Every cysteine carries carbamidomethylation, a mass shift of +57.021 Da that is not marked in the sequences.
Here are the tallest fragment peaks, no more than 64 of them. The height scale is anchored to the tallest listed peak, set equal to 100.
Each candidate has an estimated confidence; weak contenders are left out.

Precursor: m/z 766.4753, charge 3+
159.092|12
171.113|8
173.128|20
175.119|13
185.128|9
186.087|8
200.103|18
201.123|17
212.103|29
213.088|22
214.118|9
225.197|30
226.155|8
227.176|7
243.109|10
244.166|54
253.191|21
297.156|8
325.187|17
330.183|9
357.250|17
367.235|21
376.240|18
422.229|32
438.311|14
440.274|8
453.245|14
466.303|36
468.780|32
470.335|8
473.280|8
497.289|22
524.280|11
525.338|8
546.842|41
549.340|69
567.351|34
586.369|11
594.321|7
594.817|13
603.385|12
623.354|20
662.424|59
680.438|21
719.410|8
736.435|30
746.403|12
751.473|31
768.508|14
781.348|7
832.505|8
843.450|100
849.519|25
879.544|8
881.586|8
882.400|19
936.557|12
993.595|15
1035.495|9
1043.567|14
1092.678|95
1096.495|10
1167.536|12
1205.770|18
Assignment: [Delta:H(2)C(2)]-LLGGVTIAQGGVLPNIQAVLLPK
Posterior probability: 0.85
Runners-up: something unlisted - 0.15
Matched intensity: 63% | Bonds covered: 14 of 22 | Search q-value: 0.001 | Measured neutral mass: 2296.404 Da
What each peak is: 244.166 = y2, 357.250 = y3, 470.335 = y4, 768.508 = y7, 881.586 = y8, 1092.678 = y10, 546.842 = y10++, 1205.770 = y11, 603.385 = y11++, 253.191 = b2, 367.235 = b4, 466.303 = b5, 567.351 = b6, 680.438 = b7, 751.473 = b8, 936.557 = b10, 226.155 = y2-H2O, 376.240 = y7-NH3++, 549.340 = b6-H2O, 662.424 = b7-H2O, 225.197 = a2, 438.311 = a5, 171.113 = internal LG, 173.128 = internal VT-CO, 185.128 = internal IA, 186.087 = internal QG, 200.103 = internal AQ, 201.123 = internal VT, 212.103 = internal PN, 214.118 = internal GGV, 227.176 = internal LL, 243.109 = internal QGG, 325.187 = internal LPN, 453.245 = internal PNIQ, 524.280 = internal PNIQA, 623.354 = internal PNIQAV

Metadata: The sample comes from Homo sapiens. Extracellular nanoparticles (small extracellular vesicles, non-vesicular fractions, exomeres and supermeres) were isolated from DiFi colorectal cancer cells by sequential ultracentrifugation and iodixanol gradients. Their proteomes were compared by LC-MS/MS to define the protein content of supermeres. Protease for the digest: trypsin. Tandem mass spectra were obtained on Q Exactive Plus by means of HCD fragmentation.